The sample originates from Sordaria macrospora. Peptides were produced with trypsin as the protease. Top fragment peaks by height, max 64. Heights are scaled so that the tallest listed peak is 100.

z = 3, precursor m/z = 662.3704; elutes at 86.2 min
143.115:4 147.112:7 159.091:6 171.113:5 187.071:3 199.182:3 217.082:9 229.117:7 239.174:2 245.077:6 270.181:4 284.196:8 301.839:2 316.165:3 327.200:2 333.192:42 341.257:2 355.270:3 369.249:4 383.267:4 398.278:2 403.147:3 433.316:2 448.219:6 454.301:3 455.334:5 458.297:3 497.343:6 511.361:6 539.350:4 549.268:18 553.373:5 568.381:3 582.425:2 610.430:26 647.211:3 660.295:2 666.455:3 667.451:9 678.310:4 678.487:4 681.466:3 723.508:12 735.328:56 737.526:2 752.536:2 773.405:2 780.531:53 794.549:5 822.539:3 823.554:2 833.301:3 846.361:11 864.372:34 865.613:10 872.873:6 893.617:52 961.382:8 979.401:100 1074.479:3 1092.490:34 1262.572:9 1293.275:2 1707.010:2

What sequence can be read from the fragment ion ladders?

Precursor m/z 662.3704, charge 3+, neutral mass 1984.089 Da.

The y series is read from the C-terminus and starts from water plus a proton (19.018):
y1 147.112: +128.094 = K
y2 333.192: +186.080 = W
y3 448.219: +115.027 = D
y4 549.268: +101.049 = T
y5 678.310: +129.042 = E
y6 735.328: +57.018 = G
y7 864.372: +129.044 = E
y8 979.401: +115.029 = D
y9 1092.490: +113.089 = L/I
Remainder from the last y ion to MH+: 892.61 = an unresolved gap

With a proton (1.007) as the starting point, the b ladder from the N-terminus reads:
b? 497.343: +496.336 = an unresolved gap
b? 610.430: +113.087 = L/I
b? 723.508: +113.078 = L/I
b? 780.531: +57.023 = G
b? 893.617: +113.086 = L/I

These singly charged ions give only part of the sequence: <496.336>LLGLLDEGETDWK. L is written for L/I.

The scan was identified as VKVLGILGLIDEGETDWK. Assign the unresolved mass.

496.336: VKVLG, 496.337 by calculation
Whole peptide: calculated 1984.088 Da, measured 1984.089.

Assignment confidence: 99%
Fragment matches:
147.11,y1
333.19,y2
448.22,y3
549.27,y4
678.31,y5
735.33,y6
864.37,y7
979.40,y8
1092.49,y9
1262.57,y11
497.34,b5
610.43,b6
723.51,b7
780.53,b8
893.62,b9
316.17,y2-NH3
660.30,y5-H2O
846.36,y7-H2O
961.38,y8-H2O
1074.48,y9-H2O
752.54,a8
171.11,internal LG
187.07,internal EG
217.08,internal TD
229.12,internal ID
245.08,internal DE
270.18,internal VLG
284.20,internal LGI
383.27,internal VLGI
398.28,internal KVLG
403.15,internal GETD
159.09,W immonium